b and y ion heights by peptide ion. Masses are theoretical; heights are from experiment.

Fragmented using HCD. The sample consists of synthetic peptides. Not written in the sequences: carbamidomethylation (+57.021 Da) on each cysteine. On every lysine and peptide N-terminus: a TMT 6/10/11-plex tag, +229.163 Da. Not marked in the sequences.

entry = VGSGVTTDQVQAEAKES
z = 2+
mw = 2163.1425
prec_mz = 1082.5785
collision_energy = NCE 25
m/z,相対強度,帰属
1030.057,1.00,b16^2+
946.504,0.77,b8
1218.653,0.52,y9
965.536,0.49,b15^2+
329.239,0.47,b1
663.387,0.39,y4
1074.563,0.38,b9
629.382,0.35,b5
1173.631,0.22,b10
863.467,0.19,y6
592.350,0.17,y3
991.526,0.17,y7
792.430,0.14,y5
831.477,0.14,b7
730.430,0.13,b6
473.292,0.10,b3
1090.594,0.10,y8
918.463,0.09,y16^2+
386.260,0.08,b2
1301.690,0.07,b11
530.314,0.06,b4
1434.727,0.06,y11
1501.770,0.06,b13

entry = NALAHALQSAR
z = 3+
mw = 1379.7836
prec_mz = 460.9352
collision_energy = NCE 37
m/z,相対強度,帰属
599.371,1.00,b4
528.334,0.71,b3
645.368,0.62,y6
415.250,0.47,b2
574.331,0.45,y5
175.119,0.43,y1
460.779,0.28,b7^2+
461.247,0.20,y4
368.719,0.15,b5^2+
782.427,0.14,y7
344.213,0.13,b1
333.188,0.08,y3
603.843,0.08,b10^2+
853.464,0.07,y8
391.717,0.06,y7^2+
404.237,0.06,b6^2+
246.156,0.05,y2
1048.610,0.05,b8

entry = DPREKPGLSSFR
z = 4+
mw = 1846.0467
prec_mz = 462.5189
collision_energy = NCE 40
m/z,相対強度,帰属
345.197,1.00,b1
501.626,0.29,y11^3+
175.119,0.18,y1
763.410,0.17,y7
666.357,0.08,y6
560.837,0.05,y8^2+
625.359,0.05,y9^2+
496.251,0.04,y4
362.222,0.03,b5^3+
591.356,0.03,b6^2+
322.187,0.02,y2
409.219,0.02,y3
609.336,0.02,y5
382.208,0.01,y7^2+
469.275,0.01,y10^3+

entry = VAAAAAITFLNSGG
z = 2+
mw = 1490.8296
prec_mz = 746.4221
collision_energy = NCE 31
m/z,相対強度,帰属
684.424,1.00,b6
797.508,0.58,b7
613.387,0.46,b5
898.556,0.41,b8
542.350,0.19,b4
334.136,0.10,y4
471.313,0.10,b3
1158.708,0.10,b10
400.276,0.08,b2
1045.624,0.08,b9
220.093,0.07,y3

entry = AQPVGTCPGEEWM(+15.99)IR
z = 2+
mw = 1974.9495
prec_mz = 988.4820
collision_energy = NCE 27
m/z,相対強度,帰属
429.266,1.00,b2
301.207,0.30,b1
943.487,0.21,b7
625.387,0.19,b4
175.119,0.14,y1
1547.698,0.14,y13
621.318,0.12,y4
783.456,0.09,b6
1033.477,0.09,y8
750.360,0.07,y5
774.353,0.07,y13^2+
1351.577,0.07,y11
1355.646,0.07,b11
1226.604,0.06,b10
682.409,0.05,b5
1193.508,0.04,y9
288.203,0.03,y2
526.319,0.03,b3
838.382,0.03,y14^2+
435.238,0.02,y3
1294.555,0.02,y10
1450.645,0.02,y12
1541.726,0.02,b12

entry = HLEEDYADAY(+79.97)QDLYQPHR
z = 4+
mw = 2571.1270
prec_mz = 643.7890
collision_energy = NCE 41
m/z,相対強度,帰属
409.231,1.00,y3
367.229,0.89,b1
427.216,0.75,b5^2+
853.425,0.64,b5
175.119,0.56,y1
700.353,0.38,y5
480.313,0.33,b2
609.356,0.29,b3
601.780,0.27,b8^2+
537.289,0.25,y4
305.182,0.24,b3^2+
813.437,0.18,y6
928.464,0.17,y7
369.703,0.16,b4^2+
312.178,0.13,y2
508.748,0.13,b6^2+
738.398,0.13,b4
1202.553,0.11,b8
137.082,0.10,y3^3+
1016.489,0.07,b6
544.267,0.06,b7^2+
1087.526,0.06,b7
205.119,0.05,y3^2+
240.660,0.05,b2^2+
1056.522,0.04,y8
184.118,0.03,b1^2+
637.299,0.03,b9^2+
1273.590,0.03,b9

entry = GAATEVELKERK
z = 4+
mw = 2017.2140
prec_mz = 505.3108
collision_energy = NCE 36
m/z,相対強度,帰属
554.338,1.00,y10^3+
453.962,0.83,y7^3+
377.925,0.57,y5^3+
659.356,0.33,b5
266.692,0.21,y2^2+
376.276,0.17,y1
429.266,0.17,b3
530.314,0.16,b4
630.906,0.09,y6^2+
358.229,0.08,b2
887.467,0.08,b7
548.322,0.07,b11^3+
566.384,0.07,y5^2+
578.017,0.07,y11^3+
680.440,0.07,y7^2+
743.930,0.07,b10^2+
758.425,0.05,b6
496.977,0.04,y8^3+
530.659,0.04,y9^3+
795.485,0.04,y9^2+
331.213,0.03,y3^2+
420.940,0.03,y6^3+
509.842,0.03,y4^2+
287.192,0.01,b1
340.231,0.01,y4^3+
831.004,0.01,y10^2+

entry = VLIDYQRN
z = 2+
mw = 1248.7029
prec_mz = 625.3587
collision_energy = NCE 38
m/z,相対強度,帰属
670.434,1.00,b4
580.284,0.63,y4
329.239,0.39,b1
442.323,0.31,b2
921.479,0.22,y7
833.497,0.18,b5
555.407,0.17,b3
559.332,0.17,b7^2+
808.395,0.09,y6
961.556,0.09,b6
695.311,0.08,y5
133.061,0.06,y1
289.162,0.05,y2
417.220,0.03,y3

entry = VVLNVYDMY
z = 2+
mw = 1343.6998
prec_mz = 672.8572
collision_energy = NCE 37
m/z,相対強度,帰属
655.434,1.00,b4
754.502,0.46,b5
1032.593,0.44,b7
428.307,0.29,b2
541.391,0.28,b3
329.239,0.13,b1
182.081,0.10,y1
313.122,0.07,y2
917.566,0.06,b6

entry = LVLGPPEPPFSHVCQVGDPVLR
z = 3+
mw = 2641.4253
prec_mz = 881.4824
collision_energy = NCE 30
m/z,相対強度,帰属
484.324,1.00,y4
854.435,0.78,y15^2+
935.576,0.75,b7
612.428,0.37,b4
1043.530,0.34,y9
1080.062,0.33,b18^2+
555.407,0.21,b3
1142.599,0.21,y10
442.323,0.20,b2
1044.520,0.18,y19^2+
800.458,0.16,b13^2+
343.254,0.15,b1
750.924,0.15,b12^2+
175.119,0.11,y1
656.373,0.10,y6
755.441,0.08,y7
1363.782,0.08,b11
640.332,0.07,y11^2+
883.500,0.07,y8
944.503,0.07,b15^2+
1016.009,0.07,y18^2+
1279.658,0.07,y11
1610.811,0.07,y14
805.909,0.06,y14^2+
994.037,0.06,b16^2+
1366.690,0.06,y12
1276.750,0.05,b10
1707.864,0.05,y15
683.848,0.04,y12^2+
1101.062,0.04,y20^2+
1150.596,0.04,y21^2+
709.481,0.03,b5
1234.664,0.03,b21^2+
1513.758,0.03,y13
288.203,0.02,y2
442.253,0.02,y8^2+
1022.548,0.02,b17^2+
1178.122,0.02,b20^2+
599.351,0.01,y5

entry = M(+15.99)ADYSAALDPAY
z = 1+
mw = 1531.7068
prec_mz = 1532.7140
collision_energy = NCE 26
m/z,相対強度,帰属
1183.550,1.00,b9
1068.523,0.23,b8
955.439,0.18,b7
884.402,0.11,b6
563.270,0.09,b3
1351.640,0.07,b11
813.365,0.06,b5
726.333,0.05,b4
377.206,0.02,b1
1280.603,0.02,b10
350.171,0.01,y3
448.243,0.01,b2